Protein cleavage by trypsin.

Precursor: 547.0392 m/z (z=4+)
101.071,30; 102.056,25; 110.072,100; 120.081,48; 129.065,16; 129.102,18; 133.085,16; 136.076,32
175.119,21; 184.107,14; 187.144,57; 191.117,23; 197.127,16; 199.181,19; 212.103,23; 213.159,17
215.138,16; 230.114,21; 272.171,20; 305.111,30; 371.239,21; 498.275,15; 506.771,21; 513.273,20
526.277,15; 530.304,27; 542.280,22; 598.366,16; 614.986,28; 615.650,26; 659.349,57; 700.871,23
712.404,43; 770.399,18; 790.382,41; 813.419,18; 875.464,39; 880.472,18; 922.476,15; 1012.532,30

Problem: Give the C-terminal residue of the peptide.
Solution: Residue: arginine (R).

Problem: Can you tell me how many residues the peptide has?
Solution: It has 20 residues.

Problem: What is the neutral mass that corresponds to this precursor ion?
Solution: By the relation M = (m/z − 1.00728) × 4, M is 2184.128 Da.

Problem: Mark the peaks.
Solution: 101.071 -> a(2), 110.072 -> imm(H), 120.081 -> imm(F), 129.065 -> b(2), 136.076 -> imm(Y), 175.119 -> y(1), 187.144 -> internal TL-CO, 197.127 -> internal VP, 212.103 -> b(3)-H2O, 215.138 -> internal TL, 230.114 -> b(3), 272.171 -> y(2), 371.239 -> y(3), 506.771 -> y(8)²⁺, 513.273 -> y(13)³⁺, 542.280 -> y(14)³⁺, 598.366 -> y(5), 614.986 -> y(16)³⁺, 700.871 -> y(12)²⁺, 712.404 -> y(6), 875.464 -> y(7), 1012.532 -> y(8)

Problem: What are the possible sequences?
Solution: GATLAFSHGFAIHYNQVVPR [0.99]

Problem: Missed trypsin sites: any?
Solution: None present.

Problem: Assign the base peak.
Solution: m/z 110.072 is due to imm(H), that is, the immonium ion of histidine.

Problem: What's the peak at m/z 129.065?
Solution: Identity of m/z 129.065: b(2) - the first 2 residues (GA), charge 1+.